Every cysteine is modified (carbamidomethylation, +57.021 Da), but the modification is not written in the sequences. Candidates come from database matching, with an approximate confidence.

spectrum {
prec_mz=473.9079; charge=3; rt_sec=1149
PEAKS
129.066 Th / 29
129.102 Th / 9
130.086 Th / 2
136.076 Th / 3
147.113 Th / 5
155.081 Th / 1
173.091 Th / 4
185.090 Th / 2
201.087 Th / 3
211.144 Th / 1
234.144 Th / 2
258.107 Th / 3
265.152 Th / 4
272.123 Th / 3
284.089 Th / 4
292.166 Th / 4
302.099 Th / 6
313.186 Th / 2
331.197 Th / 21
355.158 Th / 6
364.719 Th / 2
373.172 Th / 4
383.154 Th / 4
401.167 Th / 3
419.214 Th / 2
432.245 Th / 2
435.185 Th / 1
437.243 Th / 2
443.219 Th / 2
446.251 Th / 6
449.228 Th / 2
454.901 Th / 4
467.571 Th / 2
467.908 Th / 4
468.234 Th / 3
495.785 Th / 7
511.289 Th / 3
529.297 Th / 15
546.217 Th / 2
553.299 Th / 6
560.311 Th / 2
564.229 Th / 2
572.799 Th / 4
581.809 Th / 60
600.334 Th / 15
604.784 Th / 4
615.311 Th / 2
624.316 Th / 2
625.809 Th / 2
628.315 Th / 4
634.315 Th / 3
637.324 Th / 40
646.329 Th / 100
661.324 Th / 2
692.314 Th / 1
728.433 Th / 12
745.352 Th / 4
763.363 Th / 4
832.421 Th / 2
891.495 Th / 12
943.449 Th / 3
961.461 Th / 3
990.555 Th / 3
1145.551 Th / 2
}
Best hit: GAEGDVYKAPTPSK (prob. 99%)
Elemental formula: C62H98N16O22
Calculated mass: 1418.7042 Da
Precursor mass error: -1.6 ppm
Intensity explained: 86%
Observed mass: 1418.702 Da
Order not shown by the fragments: none
Identified fragments:
147.113	y1
234.144	y2
331.197	y3
432.245	y4
529.297	y5
265.152	y5²⁺
600.334	y6
728.433	y7
364.719	y7²⁺
891.495	y8
446.251	y8²⁺
990.555	y9
495.785	y9²⁺
553.299	y10²⁺
581.809	y11²⁺
646.329	y12²⁺
454.901	y13³⁺
129.066	b2
258.107	b3
129.102	y1-H2O
130.086	y1-NH3
313.186	y3-H2O
511.289	y5-H2O
437.243	y8-H2O²⁺
572.799	y11-H2O²⁺
637.324	y12-H2O²⁺
467.908	precursor-H2O³⁺
468.234	precursor-NH3³⁺
173.091	internal-AE-CO
185.090	internal-PS
201.087	internal-AE
272.123	internal-GDV
284.089	internal-EGD-H2O
292.166	internal-YK
302.099	internal-EGD
401.167	internal-EGDV
435.185	internal-GDVY
136.076	Imm-Y

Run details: Recorded for this sample: run type: standard. Fragmentation type: HCD. Sample: chemically synthesised peptides.